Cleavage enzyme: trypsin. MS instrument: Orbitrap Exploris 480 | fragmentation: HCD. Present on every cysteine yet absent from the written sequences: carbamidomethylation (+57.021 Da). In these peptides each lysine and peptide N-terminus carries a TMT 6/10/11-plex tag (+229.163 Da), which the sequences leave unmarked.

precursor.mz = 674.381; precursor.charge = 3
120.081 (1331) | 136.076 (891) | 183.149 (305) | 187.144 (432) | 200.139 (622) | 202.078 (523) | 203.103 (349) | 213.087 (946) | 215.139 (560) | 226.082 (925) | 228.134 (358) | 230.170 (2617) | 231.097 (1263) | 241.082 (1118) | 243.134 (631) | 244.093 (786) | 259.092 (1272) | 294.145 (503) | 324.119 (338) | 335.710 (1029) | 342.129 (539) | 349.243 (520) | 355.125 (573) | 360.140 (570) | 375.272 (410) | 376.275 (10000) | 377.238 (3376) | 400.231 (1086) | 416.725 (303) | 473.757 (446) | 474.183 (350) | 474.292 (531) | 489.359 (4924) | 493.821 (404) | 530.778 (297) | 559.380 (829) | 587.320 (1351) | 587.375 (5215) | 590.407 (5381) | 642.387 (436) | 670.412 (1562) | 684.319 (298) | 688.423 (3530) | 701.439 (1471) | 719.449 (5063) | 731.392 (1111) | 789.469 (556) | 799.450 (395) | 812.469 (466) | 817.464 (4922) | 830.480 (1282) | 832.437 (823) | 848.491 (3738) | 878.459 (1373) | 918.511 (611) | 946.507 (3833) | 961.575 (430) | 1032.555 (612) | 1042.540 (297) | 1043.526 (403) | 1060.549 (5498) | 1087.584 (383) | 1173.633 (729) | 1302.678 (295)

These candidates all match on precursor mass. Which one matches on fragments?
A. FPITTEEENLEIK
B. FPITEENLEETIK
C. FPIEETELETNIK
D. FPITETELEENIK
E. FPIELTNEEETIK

B: FPITEENLEETIK.

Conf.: very strong
Peak annotations:
imm(F): 120.081
IT-CO internal: 187.144
NL-CO internal: 200.139
TE-CO internal: 203.103
TE-H2O internal: 213.087
IT internal: 215.139
EN-H2O internal: 226.082
NL internal: 228.134
intact tag: 230.170
TE internal: 231.097
EE-H2O internal: 241.082
LE internal: 243.134
EN internal: 244.093
EE internal: 259.092
TEE-H2O internal: 342.129
a1: 349.243
TEE internal: 360.140
y1: 376.275
b1: 377.238
TEEN internal: 474.183
b2: 474.292
y2: 489.359
a3: 559.380
b3: 587.375
y3: 590.407
b4-H2O: 670.412
PITEEN internal: 684.319
b4: 688.423
y4-H2O: 701.439
y4: 719.449
a5: 789.469
b5-H2O: 799.450
b5: 817.464
y5-H2O: 830.480
y5: 848.491
a6: 918.511
b6: 946.507
y6: 961.575
a7: 1032.555
b7-H2O: 1042.540
b7-NH3: 1043.526
b7: 1060.549
b8: 1173.633
b9: 1302.678